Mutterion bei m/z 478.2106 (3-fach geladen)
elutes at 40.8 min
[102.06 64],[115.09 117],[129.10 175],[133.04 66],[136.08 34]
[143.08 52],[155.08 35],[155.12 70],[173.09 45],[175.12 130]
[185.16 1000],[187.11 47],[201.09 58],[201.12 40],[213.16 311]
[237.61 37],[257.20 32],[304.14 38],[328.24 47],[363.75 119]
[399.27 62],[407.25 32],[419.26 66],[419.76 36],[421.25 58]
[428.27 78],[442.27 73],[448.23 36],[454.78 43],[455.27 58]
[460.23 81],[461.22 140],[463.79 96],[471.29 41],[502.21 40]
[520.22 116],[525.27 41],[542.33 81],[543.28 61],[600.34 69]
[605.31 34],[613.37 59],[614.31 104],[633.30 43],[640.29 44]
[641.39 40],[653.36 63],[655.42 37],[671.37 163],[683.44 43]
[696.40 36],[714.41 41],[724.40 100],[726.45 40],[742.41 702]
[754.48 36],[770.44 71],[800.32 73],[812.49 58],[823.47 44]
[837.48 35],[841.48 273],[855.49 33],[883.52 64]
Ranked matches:
1. RM(+15.99)ESLC(+57.02)DQSYK 90%
Error: -1.6 ppm | Explained intensity: 12% | Backbone bonds with an ion: 4 of 10 | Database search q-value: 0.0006 | Precursor neutral mass: 1431.610 Da | Residues whose order the peaks leave open: R1-S4, Q8-K11
Peak assignments: y4 (525.27), y5 (640.29), y6 (800.32), b4 (520.22), b5 (633.30), y1-H2O (129.10), b4-H2O (502.21), a5 (605.31), immonium E (102.06), immonium C(cam) (133.04), immonium Y (136.08)

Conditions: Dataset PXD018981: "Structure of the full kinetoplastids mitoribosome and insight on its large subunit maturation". The study's record names Leishmania tarentolae and Trypanosoma cruzi cruzi. Proteins were proteolysed with trypsin. Measurements were performed with Q Exactive as the instrument.